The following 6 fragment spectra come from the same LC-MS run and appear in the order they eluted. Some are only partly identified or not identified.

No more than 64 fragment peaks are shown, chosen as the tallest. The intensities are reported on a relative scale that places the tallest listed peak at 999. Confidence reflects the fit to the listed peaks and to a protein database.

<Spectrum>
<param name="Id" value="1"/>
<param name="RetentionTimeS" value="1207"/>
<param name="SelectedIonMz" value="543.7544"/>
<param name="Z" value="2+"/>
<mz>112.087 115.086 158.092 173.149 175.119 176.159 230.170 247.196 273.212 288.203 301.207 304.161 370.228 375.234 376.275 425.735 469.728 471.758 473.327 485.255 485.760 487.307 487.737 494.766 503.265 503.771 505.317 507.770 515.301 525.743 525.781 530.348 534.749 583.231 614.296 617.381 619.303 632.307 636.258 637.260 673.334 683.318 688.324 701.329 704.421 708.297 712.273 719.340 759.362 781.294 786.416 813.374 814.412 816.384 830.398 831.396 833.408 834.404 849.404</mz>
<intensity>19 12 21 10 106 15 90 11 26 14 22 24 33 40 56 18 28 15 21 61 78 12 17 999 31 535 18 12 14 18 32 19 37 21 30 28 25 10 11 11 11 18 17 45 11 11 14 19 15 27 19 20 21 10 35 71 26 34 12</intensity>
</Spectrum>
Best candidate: (+229.16)-AS(+79.97)DESLR
Est. probability: 99%
Fragment matches: 175.119 [y1], 288.203 [y2], 375.234 [y3], 619.303 [y5], 301.207 [b1], 583.231 [b3], 712.273 [b4], 158.092 [y1-NH3], 688.324 [y6-H3PO4], 370.228 [b2-H3PO4], 485.255 [b3-H3PO4], 614.296 [b4-H3PO4], 701.329 [b5-H3PO4], 781.294 [b5-H2O], 814.412 [b6-H3PO4], 273.212 [a1], 494.766 [prec-H3PO4^2], 534.749 [prec-H2O^2], 112.087 [immonium R-NH3], 230.170 [whole tag]

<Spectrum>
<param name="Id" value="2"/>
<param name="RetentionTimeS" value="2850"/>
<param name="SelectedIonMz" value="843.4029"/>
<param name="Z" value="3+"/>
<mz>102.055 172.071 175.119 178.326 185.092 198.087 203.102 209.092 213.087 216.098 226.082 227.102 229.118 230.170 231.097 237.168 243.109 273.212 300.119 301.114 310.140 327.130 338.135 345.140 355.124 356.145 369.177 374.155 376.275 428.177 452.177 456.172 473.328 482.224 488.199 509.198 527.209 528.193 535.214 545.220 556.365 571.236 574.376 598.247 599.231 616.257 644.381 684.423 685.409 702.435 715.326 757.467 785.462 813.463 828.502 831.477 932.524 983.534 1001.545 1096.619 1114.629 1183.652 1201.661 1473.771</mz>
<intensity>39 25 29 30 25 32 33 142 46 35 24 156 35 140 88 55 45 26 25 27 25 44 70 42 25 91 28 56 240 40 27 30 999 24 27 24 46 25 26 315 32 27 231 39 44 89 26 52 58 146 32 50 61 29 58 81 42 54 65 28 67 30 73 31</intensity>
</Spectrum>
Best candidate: (+42.01)-TTENGAVELGSQSLS(+79.97)TEQTPK(+229.16)
Est. probability: 95%
Fragment matches: 376.275 [y1], 473.328 [y2], 237.168 [y2^2], 574.376 [y3], 702.435 [y4], 831.477 [y5], 932.524 [y6], 374.155 [b3], 488.199 [b4], 545.220 [b5], 616.257 [b6], 715.326 [b7], 556.365 [y3-H2O], 684.423 [y4-H2O], 685.409 [y4-NH3], 813.463 [y5-H2O], 1001.545 [y7-H3PO4], 1114.629 [y8-H3PO4], 1201.661 [y9-H3PO4], 1473.771 [y12-H3PO4], 227.102 [b2-H2O], 356.145 [b3-H2O], 527.209 [b5-H2O], 528.193 [b5-NH3], 598.247 [b6-H2O], 599.231 [b6-NH3], 172.071 [int. NG], 198.087 [int. SQ-H2O], 203.102 [int. TE-CO], 213.087 [int. TE-H2O], 216.098 [int. SQ], 229.118 [int. VE], 231.097 [int. TE], 243.109 [int. NGA], 301.114 [int. ENG], 327.130 [int. TEN-H2O], 345.140 [int. TEN], 102.055 [immonium E], 230.170 [whole tag]

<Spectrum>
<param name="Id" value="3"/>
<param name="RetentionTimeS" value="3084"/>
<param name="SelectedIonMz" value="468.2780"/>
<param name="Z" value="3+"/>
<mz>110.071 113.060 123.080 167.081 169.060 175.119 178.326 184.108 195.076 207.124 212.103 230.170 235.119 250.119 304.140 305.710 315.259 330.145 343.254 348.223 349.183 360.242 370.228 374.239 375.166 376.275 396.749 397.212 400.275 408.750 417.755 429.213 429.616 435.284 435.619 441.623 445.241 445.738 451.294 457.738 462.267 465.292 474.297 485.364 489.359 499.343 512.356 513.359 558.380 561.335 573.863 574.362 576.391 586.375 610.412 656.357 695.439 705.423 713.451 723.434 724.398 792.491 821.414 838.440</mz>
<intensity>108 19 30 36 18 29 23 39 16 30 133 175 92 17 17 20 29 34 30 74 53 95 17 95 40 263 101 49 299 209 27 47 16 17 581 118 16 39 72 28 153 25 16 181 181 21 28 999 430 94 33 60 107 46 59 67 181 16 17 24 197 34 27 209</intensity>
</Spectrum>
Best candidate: (+229.16)-IGLPHS(+79.97)IK(+229.16)
Est. probability: 99%
Fragment matches: 376.275 [y1], 489.359 [y2], 656.357 [y3], 397.212 [y4^2], 445.738 [y5^2], 343.254 [b1], 400.275 [b2], 513.359 [b3], 610.412 [b4], 374.239 [b5^2], 457.738 [b6^2], 558.380 [y3-H3PO4], 695.439 [y4-H3PO4], 348.223 [y4-H3PO4^2], 792.491 [y5-H3PO4], 396.749 [y5-H3PO4^2], 408.750 [b6-H3PO4^2], 465.292 [b7-H3PO4^2], 315.259 [a1], 485.364 [a3], 435.619 [prec-H3PO4^3], 207.124 [int. PH-CO], 235.119 [int. PH], 110.071 [immonium H], 230.170 [whole tag]

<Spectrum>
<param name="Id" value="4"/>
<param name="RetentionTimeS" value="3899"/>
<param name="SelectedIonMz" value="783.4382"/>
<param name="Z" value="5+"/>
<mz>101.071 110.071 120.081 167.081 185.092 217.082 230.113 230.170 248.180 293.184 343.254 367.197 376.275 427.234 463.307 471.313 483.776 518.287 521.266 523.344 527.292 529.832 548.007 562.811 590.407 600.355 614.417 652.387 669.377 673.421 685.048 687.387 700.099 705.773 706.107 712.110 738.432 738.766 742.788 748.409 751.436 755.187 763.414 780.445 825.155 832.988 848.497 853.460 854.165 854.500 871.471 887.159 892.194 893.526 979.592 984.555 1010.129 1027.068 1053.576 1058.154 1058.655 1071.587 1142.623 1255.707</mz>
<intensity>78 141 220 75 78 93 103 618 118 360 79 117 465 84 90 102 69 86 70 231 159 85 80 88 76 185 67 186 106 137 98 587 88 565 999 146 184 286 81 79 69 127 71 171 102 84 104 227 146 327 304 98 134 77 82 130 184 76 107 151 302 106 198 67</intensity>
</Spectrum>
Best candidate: (+229.16)-LQESPSLSALSETQPPS(+79.97)PARPSVPK(+229.16)LSITK(+229.16)
Est. probability: 45%
Also possible: (+229.16)-LQESPSLSALSETQPPSPARPSVPK(+229.16)LS(+79.97)ITK(+229.16) [25%]; (+229.16)-LQESPSLSALSETQPPSPARPS(+79.97)VPK(+229.16)LSITK(+229.16) [10%]
Fragment matches, assuming the first: 376.275 [y1], 590.407 [y3], 738.432 [y16^3], 343.254 [b1], 471.313 [b2], 600.355 [b3], 687.387 [b4], 871.471 [b6], 984.555 [b7], 1071.587 [b8], 1142.623 [b9], 1255.707 [b10], 1058.154 [y16-H3PO4^2], 669.377 [b4-H2O], 853.460 [b6-H2O], 1053.576 [b8-H2O], 101.071 [immonium Q], 230.170 [whole tag], 738.766 [y16^3 13C], 1058.655 [y16-H3PO4^2 13C]

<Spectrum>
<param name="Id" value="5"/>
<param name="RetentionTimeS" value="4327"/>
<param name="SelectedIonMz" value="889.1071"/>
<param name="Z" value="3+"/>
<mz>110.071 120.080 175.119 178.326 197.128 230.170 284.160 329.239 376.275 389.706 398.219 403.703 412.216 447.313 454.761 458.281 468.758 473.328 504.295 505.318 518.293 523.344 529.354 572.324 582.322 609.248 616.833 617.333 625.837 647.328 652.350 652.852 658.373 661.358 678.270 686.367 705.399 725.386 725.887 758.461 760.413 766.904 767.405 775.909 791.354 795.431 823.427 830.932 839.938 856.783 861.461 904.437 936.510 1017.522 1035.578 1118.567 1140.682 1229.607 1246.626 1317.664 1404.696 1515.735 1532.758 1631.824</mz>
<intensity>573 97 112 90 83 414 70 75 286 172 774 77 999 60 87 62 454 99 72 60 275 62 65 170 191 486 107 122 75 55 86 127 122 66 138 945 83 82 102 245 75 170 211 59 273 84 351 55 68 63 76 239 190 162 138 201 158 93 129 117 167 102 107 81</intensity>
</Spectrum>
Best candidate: (+229.16)-VENNHLVQSAQTLLLS(+79.97)PC(+45.99)TSR
Est. probability: 99%
Fragment matches: 175.119 [y1], 609.248 [y5], 329.239 [b1], 458.281 [b2], 572.324 [b3], 686.367 [b4], 823.427 [b5], 412.216 [b5^2], 936.510 [b6], 468.758 [b6^2], 1035.578 [b7], 518.293 [b7^2], 582.322 [b8^2], 625.837 [b9^2], 661.358 [b10^2], 725.386 [b11^2], 775.909 [b12^2], 678.270 [y6-H3PO4], 791.354 [y7-H3PO4], 904.437 [y8-H3PO4], 1017.522 [y9-H3PO4], 1118.567 [y10-H3PO4], 1246.626 [y11-H3PO4], 1317.664 [y12-H3PO4], 1404.696 [y13-H3PO4], 1532.758 [y14-H3PO4], 1631.824 [y15-H3PO4], 403.703 [b5-NH3^2], 616.833 [b9-H2O^2], 652.350 [b10-H2O^2], 766.904 [b12-H2O^2], 658.373 [a4], 795.431 [a5], 110.071 [immonium H], 230.170 [whole tag], 617.333 [b9-H2O^2 13C], 652.852 [b10-H2O^2 13C], 725.887 [b11^2 13C], 767.405 [b12-H2O^2 13C]

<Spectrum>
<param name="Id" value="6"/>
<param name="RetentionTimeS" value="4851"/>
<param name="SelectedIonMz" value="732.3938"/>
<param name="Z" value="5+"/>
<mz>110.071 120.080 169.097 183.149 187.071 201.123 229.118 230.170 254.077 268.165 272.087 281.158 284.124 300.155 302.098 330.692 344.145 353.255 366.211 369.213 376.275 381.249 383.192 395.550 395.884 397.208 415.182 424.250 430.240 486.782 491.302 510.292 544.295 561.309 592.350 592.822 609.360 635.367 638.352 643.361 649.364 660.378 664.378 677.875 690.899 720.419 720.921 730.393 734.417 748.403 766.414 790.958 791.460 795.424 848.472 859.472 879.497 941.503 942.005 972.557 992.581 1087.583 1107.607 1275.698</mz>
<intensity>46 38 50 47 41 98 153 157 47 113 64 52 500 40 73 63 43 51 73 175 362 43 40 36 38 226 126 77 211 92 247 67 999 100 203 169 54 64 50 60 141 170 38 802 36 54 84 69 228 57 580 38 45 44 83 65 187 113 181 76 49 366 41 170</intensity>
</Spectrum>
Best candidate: (+229.16)-GHHVAQLDPLGILDADLDSSVPADIISSTDK(+229.16)
Est. probability: 99%
Fragment matches: 376.275 [y1], 491.302 [y2], 592.350 [y3], 766.414 [y5], 879.497 [y6], 992.581 [y7], 1107.607 [y8], 1275.698 [y10], 638.352 [y10^2], 424.250 [b2], 561.309 [b3], 281.158 [b3^2], 660.378 [b4], 330.692 [b4^2], 366.211 [b5^2], 859.472 [b6], 430.240 [b6^2], 972.557 [b7], 486.782 [b7^2], 1087.583 [b8], 544.295 [b8^2], 592.822 [b9^2], 395.550 [b9^3], 649.364 [b10^2], 677.875 [b11^2], 734.417 [b12^2], 790.958 [b13^2], 848.472 [b14^2], 941.503 [b16^2], 748.403 [y5-H2O], 169.097 [int. PA], 187.071 [int. DA], 201.123 [int. IS], 229.118 [int. LD], 268.165 [int. PLG], 284.124 [int. PAD], 300.155 [int. LDA], 302.098 [int. DAD], 344.145 [int. DLD], 381.249 [int. PLGI], 383.192 [int. DPLG], 397.208 [int. PADI], 415.182 [int. LDAD], 510.292 [int. PADII], 609.360 [int. PLGILD], 110.071 [immonium H], 230.170 [whole tag], 395.884 [b9^3 13C], 791.460 [b13^2 13C], 942.005 [b16^2 13C]

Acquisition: Species of origin: Mus musculus. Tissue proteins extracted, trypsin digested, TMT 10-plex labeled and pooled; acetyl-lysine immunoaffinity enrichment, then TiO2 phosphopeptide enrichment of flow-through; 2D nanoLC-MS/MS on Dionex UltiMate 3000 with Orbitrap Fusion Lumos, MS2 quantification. Sample details: strain: C57BL/6J; material: quadriceps muscle; extract: TiO2 phosphopeptide enrichment (acetyl-lysine flow-through); sex: female; mixed groups: young, aged, aged + Corylin, pooled reference. Digest: trypsin. Data acquired on Orbitrap Fusion Lumos.